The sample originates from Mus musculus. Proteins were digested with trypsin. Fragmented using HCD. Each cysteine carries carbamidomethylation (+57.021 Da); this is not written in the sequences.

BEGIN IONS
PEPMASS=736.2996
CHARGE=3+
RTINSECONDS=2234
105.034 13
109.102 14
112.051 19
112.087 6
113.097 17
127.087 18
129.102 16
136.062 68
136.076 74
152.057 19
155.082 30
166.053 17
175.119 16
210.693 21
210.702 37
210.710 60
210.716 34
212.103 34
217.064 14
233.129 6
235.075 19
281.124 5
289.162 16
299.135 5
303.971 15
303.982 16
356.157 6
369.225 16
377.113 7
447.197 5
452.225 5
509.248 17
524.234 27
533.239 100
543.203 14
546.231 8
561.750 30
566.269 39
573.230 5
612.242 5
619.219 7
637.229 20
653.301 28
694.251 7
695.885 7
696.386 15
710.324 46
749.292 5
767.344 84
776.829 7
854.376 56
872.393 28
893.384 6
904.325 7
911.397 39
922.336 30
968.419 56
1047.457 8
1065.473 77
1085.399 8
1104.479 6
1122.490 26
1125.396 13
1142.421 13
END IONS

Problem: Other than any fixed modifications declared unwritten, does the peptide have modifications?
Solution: Yes, it is modified: deamidation on N1 and oxidation on M2.

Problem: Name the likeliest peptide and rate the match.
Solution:
* N[Deamidated]M[Oxidation]GGPYGGGNYGPGGSGGSGGYGGR, probability 95%

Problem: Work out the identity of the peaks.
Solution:
m/z 112.09: imm(R-NH3)
m/z 127.09: int. GP-CO
m/z 136.08: imm(Y)
m/z 155.08: int. GP
m/z 175.12: y(1)+
m/z 212.10: int. GGP
m/z 235.08: a(2)+
m/z 289.16: y(3)+
m/z 299.14: int. PGGS
m/z 356.16: int. PGGSG
m/z 377.11: b(4)+
m/z 447.20: y(11)-H2O++
m/z 452.23: y(4)+
m/z 509.25: y(5)+
m/z 524.23: y(13)-H2O++
m/z 533.24: y(13)++
m/z 546.23: int. PYGGGN
m/z 561.75: y(14)++
m/z 566.27: y(6)+
m/z 573.23: b(6)-CH4SO+
m/z 619.22: b(6)-H2O+
m/z 637.23: b(6)+
m/z 653.30: y(7)+
m/z 694.25: b(7)+
m/z 710.32: y(8)+
m/z 767.34: y(9)+
m/z 776.83: y(19)-H2O++
m/z 854.38: y(10)+
m/z 893.38: y(11)-H2O+
m/z 904.33: b(10)-H2O+
m/z 911.40: y(11)+
m/z 922.34: b(10)+
m/z 968.42: y(12)+
m/z 1047.46: y(13)-H2O+
m/z 1065.47: y(13)+
m/z 1085.40: b(11)+
m/z 1104.48: y(14)-H2O+
m/z 1122.49: y(14)+
m/z 1125.40: b(12)-NH3+
m/z 1142.42: b(12)+